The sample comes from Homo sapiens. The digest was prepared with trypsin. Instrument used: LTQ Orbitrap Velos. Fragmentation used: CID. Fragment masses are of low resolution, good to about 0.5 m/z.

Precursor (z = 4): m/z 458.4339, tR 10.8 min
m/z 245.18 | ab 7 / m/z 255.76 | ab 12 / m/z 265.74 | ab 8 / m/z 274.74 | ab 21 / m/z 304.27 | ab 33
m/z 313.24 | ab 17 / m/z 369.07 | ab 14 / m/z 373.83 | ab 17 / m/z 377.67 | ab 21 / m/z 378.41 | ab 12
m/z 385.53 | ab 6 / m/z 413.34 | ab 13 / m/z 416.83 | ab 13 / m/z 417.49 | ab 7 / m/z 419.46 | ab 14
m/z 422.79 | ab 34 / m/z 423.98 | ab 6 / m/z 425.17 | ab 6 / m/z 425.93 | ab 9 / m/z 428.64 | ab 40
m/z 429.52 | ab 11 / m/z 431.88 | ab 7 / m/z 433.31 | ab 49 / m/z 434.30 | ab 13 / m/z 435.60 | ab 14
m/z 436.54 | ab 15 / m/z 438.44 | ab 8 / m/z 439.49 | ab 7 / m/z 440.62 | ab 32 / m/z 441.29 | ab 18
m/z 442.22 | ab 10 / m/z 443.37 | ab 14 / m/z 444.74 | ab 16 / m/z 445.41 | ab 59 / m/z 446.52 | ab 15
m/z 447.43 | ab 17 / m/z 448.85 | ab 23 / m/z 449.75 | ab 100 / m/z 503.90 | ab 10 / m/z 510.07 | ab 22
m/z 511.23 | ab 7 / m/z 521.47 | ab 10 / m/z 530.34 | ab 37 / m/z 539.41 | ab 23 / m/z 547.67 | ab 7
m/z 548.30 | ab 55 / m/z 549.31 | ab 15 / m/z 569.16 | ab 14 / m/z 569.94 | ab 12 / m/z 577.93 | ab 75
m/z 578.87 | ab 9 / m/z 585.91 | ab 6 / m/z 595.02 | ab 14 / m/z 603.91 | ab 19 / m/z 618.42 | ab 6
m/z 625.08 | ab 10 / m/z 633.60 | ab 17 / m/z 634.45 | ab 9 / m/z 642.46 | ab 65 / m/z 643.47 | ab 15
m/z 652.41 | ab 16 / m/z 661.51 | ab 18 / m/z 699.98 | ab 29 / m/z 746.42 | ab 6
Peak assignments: {"y2+": 304.27, "y3+": 433.31, "y4+": 548.30, "y8++": 539.41, "y9++": 603.91, "y10++": 661.51, "b5++": 255.76, "b6++": 313.24, "b7++": 377.67, "b10++": 577.93, "b11++": 642.46, "b11+++": 428.64, "b12++": 699.98, "y3+ M+1": 434.30, "y4+ M+1": 549.31}
Call: NHSGNDERDEEDEER [99%]
Mods: none
Molecular formula: C68H103N25O35
Precursor error: +0.9 ppm
Matched intensity: 38%
Bond coverage: 7 of 14
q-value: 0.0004
Taxon: Homo sapiens
Precursor neutral mass: 1829.706 Da